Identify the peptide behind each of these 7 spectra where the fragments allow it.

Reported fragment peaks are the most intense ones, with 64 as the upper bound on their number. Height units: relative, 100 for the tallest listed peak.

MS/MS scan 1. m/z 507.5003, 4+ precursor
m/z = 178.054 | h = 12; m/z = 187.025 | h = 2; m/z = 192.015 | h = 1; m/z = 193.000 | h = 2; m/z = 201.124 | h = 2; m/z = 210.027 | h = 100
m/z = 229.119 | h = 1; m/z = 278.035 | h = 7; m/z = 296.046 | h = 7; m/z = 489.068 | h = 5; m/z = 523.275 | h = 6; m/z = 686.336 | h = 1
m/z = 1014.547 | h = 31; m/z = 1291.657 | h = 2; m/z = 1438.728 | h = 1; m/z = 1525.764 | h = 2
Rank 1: VELC[Carbamidomethyl]SFSGYK[Carbamidomethyl]IYPGHGR
Chance of being right: 0.35
Next best: another sequence or form, probability 0.65
Neutral mass: 2025.972 Da
Marked peaks:
- 523.275: y5
- 1525.764: y13
- 1291.657: y11
- 201.124: a2
- 229.119: b2
- 686.336: y6
- 1438.728: y12

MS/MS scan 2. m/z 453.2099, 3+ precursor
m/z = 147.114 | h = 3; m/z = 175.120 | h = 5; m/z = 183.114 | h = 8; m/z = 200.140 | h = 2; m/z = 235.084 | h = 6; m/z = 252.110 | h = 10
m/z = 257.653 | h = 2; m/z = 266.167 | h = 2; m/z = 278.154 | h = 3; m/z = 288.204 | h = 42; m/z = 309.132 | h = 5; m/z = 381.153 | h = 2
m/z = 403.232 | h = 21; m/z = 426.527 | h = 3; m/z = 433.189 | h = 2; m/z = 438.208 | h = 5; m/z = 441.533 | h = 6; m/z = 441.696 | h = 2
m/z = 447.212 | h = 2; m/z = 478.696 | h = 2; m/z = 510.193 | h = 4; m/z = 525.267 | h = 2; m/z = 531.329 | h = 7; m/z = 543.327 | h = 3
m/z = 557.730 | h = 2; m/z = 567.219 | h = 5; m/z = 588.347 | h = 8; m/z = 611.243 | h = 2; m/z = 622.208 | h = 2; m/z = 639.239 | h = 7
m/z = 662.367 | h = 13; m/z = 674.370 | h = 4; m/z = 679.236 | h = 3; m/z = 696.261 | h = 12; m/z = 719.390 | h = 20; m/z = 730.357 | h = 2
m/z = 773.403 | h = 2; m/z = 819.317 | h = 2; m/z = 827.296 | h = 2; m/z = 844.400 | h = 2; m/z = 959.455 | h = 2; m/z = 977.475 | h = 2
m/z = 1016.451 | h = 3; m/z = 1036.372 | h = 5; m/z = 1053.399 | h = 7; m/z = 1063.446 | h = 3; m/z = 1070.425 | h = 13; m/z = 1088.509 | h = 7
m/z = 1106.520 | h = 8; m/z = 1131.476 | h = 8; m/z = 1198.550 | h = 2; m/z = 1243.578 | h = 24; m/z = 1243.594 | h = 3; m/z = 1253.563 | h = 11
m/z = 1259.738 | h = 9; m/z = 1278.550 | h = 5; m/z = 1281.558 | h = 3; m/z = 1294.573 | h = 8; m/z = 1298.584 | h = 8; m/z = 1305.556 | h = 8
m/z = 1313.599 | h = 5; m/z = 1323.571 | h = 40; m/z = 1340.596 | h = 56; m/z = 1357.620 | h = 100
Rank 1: NHEE[Carbamidomethyl]EMKDLR
Chance of being right: 0.70
Next best: another sequence or form, probability 0.30
Neutral mass: 1356.608 Da
Marked peaks:
- 1357.620: p
- 288.204: y2
- 1243.578: y9
- 403.232: y3
- 662.367: y5
- 1070.425: b8
- 696.261: b5
- 252.110: b2
- 1106.520: y8
- 531.329: y4
- 1088.509: y8-H2O
- 1053.399: b8-NH3
- 235.084: b2-NH3
- 175.120: y1
- 567.219: b4
- 679.236: b5-NH3
- 447.212: p-H2O+++
- 827.296: b6
- 381.153: b3
- 266.167: y4++
- 257.653: y4-NH3++
- 977.475: y7
- 773.403: y6-H2O

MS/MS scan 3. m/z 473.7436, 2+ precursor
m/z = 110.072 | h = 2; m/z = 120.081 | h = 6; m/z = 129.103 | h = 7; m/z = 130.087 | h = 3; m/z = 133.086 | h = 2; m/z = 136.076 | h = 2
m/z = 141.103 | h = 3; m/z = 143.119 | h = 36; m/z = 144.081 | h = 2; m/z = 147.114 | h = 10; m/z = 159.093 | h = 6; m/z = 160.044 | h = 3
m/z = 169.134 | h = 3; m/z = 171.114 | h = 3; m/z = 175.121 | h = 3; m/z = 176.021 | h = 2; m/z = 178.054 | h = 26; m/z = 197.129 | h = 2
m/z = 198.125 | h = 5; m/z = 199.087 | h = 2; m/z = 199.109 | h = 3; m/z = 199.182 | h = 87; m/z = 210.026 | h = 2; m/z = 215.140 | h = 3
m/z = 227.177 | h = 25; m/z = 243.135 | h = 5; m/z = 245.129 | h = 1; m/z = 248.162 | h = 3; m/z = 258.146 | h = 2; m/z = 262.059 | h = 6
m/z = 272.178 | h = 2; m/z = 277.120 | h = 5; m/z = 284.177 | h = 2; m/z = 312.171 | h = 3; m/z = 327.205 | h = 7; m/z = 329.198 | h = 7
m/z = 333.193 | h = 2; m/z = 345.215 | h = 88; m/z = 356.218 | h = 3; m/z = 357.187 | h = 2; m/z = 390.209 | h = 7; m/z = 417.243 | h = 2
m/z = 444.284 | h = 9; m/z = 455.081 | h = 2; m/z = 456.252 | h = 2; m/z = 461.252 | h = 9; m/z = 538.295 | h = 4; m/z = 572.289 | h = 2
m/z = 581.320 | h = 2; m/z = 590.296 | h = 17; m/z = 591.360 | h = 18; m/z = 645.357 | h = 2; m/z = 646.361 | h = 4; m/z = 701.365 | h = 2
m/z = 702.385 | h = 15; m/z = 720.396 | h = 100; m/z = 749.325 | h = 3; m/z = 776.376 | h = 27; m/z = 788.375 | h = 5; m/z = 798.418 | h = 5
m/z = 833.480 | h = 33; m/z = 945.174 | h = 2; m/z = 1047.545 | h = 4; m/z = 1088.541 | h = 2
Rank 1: [Carbamidomethyl]-LWEAGWK
Chance of being right: 0.75
Next best: another sequence or form, probability 0.25
Neutral mass: 945.473 Da
Marked peaks:
- 143.119: a1
- 776.376: y6
- 590.296: y5
- 147.114: y1
- 461.252: y4
- 329.198: a2
- 129.103: y1-H2O
- 159.093: imm(W)
- 130.087: y1-NH3
- 171.114: b1
- 572.289: y5-H2O
- 333.193: y2

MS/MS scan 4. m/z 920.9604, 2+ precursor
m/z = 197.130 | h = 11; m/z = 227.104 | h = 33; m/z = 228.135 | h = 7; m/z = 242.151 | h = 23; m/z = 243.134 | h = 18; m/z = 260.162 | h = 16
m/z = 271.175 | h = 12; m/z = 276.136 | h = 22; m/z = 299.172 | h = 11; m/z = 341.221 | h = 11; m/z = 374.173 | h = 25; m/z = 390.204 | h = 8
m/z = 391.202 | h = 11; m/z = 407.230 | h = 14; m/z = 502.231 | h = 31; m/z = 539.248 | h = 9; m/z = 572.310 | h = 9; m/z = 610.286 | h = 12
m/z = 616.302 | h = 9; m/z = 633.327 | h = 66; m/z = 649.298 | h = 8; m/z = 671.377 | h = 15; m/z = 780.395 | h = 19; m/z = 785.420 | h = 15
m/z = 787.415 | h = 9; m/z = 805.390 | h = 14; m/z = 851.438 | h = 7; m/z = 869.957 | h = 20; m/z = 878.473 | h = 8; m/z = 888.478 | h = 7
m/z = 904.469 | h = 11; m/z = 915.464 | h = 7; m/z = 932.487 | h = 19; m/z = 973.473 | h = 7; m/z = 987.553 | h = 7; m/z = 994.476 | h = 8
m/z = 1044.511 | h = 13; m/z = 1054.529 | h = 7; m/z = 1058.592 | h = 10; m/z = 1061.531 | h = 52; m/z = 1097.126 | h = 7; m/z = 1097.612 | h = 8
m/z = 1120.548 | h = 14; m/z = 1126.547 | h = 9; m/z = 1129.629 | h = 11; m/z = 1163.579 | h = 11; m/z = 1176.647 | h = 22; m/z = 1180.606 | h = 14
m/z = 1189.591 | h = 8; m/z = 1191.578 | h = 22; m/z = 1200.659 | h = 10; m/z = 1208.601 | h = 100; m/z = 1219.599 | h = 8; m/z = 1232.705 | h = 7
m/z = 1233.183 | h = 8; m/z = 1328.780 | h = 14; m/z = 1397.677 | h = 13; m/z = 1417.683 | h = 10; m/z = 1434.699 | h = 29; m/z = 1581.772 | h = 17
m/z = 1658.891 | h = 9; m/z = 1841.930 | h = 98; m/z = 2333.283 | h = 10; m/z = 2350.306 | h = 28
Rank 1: LTGK[Carbamidomethyl]DVNFEFPEFQL
Chance of being right: 0.55
Next best: LTGKD[Carbamidomethyl]VNFEFPEFQL, probability 0.10; another sequence or form, probability 0.35
The doubt is over which residue is modified.
Neutral mass: 1839.906 Da
Marked peaks, assuming the first:
- 1208.601: b10
- 633.327: y5
- 1061.531: b9
- 227.104: internal PE
- 502.231: internal PEFQ
- 1434.699: b12
- 374.173: internal EFP
- 242.151: y2-H2O
- 276.136: internal FQ
- 1191.578: b10-NH3
- 932.487: b8
- 780.395: y6
- 243.134: y2-NH3
- 1581.772: b13
- 260.162: y2
- 671.377: b6
- 785.420: b7
- 407.230: y3
- 805.390: y13-NH3++
- 1180.606: a10
- 1044.511: b9-NH3
- 197.130: b2-H2O
- 1417.683: b12-NH3
- 616.302: y5-NH3
- 572.310: b5
- 390.204: y3-NH3
- 915.464: b8-NH3

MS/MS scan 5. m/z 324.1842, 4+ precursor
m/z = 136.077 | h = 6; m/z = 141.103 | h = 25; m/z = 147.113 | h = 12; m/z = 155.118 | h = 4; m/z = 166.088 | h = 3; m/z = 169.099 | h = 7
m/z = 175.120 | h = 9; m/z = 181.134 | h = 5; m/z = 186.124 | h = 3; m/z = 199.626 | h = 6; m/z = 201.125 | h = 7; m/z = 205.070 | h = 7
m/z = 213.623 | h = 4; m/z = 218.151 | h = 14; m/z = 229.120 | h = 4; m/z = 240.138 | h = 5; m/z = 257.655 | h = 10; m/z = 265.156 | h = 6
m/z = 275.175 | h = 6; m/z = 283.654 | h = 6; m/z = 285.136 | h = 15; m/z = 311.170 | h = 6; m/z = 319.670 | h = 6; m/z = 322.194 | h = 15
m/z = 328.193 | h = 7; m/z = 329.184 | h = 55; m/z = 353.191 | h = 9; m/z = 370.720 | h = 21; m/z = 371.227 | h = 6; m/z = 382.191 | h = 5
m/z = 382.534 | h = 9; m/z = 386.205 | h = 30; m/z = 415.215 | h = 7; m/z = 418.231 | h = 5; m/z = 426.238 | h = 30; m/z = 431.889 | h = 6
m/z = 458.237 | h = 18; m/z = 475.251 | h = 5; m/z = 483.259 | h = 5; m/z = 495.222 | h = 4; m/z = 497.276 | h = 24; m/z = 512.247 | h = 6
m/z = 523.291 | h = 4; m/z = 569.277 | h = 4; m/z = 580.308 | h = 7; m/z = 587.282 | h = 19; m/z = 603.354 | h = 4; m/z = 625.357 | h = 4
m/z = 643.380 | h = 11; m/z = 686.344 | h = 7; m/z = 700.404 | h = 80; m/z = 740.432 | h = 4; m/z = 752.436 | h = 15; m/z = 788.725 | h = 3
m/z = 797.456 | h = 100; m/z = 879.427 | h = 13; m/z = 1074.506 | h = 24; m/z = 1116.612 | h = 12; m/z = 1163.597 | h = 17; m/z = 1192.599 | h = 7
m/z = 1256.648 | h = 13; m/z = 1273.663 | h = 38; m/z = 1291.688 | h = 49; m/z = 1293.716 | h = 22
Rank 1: [Carbamidomethyl]-KEAPAPPKAEAK
Chance of being right: 0.45
Next best: K[Carbamidomethyl]EAPAPPKAEAK, probability 0.25; another sequence or form, probability 0.30
The doubt is over which residue is modified.
Neutral mass: 1292.708 Da
Marked peaks, assuming the first:
- 329.184: y3-H2O
- 426.238: internal PKAE
- 386.205: b3
- 497.276: internal PKAEA
- 1293.716: p
- 370.720: y7++
- 322.194: y6++
- 218.151: y2
- 147.113: y1
- 643.380: y6
- 201.125: y2-NH3
- 265.156: y5-NH3++
- 418.231: y4
- 483.259: b4
- 240.138: internal APA
- 740.432: y7
- 523.291: internal PPKAE
- 186.124: b1

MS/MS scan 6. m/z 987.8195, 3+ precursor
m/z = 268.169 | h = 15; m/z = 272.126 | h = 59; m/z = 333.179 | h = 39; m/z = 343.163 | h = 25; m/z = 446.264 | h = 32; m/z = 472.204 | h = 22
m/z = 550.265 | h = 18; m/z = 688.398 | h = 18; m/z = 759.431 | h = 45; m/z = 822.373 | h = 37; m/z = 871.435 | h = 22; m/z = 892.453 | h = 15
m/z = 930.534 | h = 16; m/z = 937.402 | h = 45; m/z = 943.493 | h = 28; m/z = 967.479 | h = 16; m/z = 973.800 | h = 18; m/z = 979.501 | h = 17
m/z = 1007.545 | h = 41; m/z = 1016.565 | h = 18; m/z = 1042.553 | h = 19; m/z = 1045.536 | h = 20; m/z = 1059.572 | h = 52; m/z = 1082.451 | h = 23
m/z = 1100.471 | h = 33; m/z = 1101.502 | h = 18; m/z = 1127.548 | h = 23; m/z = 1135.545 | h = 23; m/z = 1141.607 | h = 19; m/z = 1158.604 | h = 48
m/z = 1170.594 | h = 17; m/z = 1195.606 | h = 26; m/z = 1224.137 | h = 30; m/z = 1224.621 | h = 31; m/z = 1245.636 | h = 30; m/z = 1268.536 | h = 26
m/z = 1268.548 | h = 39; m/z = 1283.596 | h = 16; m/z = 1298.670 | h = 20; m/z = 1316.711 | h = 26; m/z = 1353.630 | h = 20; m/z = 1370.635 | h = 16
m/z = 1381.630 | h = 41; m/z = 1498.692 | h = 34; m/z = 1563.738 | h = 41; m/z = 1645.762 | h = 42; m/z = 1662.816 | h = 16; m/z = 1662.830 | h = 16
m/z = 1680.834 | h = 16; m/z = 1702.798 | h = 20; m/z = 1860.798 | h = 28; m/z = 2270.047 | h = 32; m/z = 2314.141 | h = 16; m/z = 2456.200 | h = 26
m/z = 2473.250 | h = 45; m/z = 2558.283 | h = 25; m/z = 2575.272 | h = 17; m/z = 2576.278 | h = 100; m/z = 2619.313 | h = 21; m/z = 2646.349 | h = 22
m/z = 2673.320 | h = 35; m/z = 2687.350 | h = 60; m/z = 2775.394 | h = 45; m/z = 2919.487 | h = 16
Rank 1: GDVAEGDLIEHFSQFGTVEK[Carbamyl]AEIIADK
Chance of being right: 0.90
Next best: nothing close
Precursor error: -1.2 ppm; Protein's organism: Homo sapiens; Neutral mass: 2960.437 Da
Marked peaks:
- 272.126: b3
- 1059.572: y9
- 759.431: y7
- 2473.250: y22-NH3
- 1645.762: b15
- 333.179: y3
- 2673.320: y24-NH3
- 1498.692: b14
- 446.264: y4
- 1245.636: y22++
- 1316.711: y12
- 343.163: b4
- 472.204: b5
- 2619.313: y23
- 1702.798: b16
- 1141.607: y10-NH3
- 1042.553: y9-NH3
- 688.398: y6
- 1283.596: b12
- 1370.635: b13
- 930.534: y8

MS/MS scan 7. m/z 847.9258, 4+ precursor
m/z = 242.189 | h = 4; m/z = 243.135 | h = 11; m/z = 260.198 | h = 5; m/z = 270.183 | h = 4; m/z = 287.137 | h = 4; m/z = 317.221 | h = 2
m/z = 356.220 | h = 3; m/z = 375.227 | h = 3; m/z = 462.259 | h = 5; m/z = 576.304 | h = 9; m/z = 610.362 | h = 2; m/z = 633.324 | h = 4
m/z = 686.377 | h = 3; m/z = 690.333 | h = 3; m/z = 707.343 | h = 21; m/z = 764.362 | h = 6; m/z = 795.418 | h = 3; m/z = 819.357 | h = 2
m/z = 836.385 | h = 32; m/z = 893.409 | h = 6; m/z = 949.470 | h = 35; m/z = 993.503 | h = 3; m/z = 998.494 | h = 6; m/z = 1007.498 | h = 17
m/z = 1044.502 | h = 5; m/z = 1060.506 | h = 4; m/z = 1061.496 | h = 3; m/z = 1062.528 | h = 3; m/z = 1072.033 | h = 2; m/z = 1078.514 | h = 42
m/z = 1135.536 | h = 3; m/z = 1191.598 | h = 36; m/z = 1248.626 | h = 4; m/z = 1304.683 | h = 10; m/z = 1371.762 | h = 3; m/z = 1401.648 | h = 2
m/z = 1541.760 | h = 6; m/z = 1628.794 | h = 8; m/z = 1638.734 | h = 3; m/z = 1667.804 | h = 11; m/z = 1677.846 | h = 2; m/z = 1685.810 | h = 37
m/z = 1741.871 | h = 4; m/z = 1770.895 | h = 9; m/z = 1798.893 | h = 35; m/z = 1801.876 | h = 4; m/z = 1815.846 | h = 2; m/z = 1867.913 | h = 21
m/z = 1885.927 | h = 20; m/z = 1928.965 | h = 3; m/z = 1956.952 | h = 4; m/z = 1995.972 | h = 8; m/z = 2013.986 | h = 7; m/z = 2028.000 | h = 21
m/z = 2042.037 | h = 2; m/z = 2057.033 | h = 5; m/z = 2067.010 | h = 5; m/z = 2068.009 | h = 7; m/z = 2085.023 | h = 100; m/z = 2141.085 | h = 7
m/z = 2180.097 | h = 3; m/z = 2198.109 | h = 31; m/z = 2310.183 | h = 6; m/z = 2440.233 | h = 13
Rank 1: [Carboxymethyl]-IVKPNGEKPDEFESGISQALLELEMNSDLK
Chance of being right: 0.40
Next best: IVK[Carboxymethyl]PNGEKPDEFESGISQALLELEMNSDLK, probability 0.30; another sequence or form, probability 0.30
The doubt is over which residue is modified.
Neutral mass: 3387.674 Da
Marked peaks, assuming the first:
- 2085.023: b19
- 1078.514: y9
- 1685.810: b15
- 1191.598: y10
- 949.470: y8
- 1798.893: b16
- 836.385: y7
- 2198.109: b20
- 1867.913: b17-H2O
- 707.343: y6
- 1885.927: b17
- 1007.498: b18++
- 2440.233: b22
- 1667.804: b15-H2O
- 243.135: internal LE
- 1304.683: y11
- 576.304: y5
- 1770.895: a16
- 1995.972: b18-H2O
- 1628.794: b14
- 2068.009: b19-NH3
- 2013.986: b18
- 998.494: b18-H2O++
- 1541.760: b13
- 2057.033: a19
- 260.198: y2
- 462.259: y4
- 2067.010: b19-H2O
- 242.189: y2-H2O
- 287.137: internal SQA
- 633.324: b11++
- 1248.626: b11-NH3
- 1060.506: y9-H2O
- 356.220: internal LLE
- 1062.528: y19++
- 1061.496: y9-NH3
- 375.227: y3
- 2180.097: b20-H2O
- 610.362: b5
- 819.357: y7-NH3

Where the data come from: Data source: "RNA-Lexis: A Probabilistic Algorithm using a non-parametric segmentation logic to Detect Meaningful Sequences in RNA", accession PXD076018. The sample was taken from Homo sapiens. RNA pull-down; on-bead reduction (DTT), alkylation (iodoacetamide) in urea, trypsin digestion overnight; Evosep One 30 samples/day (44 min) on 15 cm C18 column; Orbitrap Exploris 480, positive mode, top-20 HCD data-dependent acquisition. Digestion was done with trypsin. Measurements were performed with Orbitrap Exploris 480 as the instrument. The software merged each recognised isotope cluster into one peak at charge 1.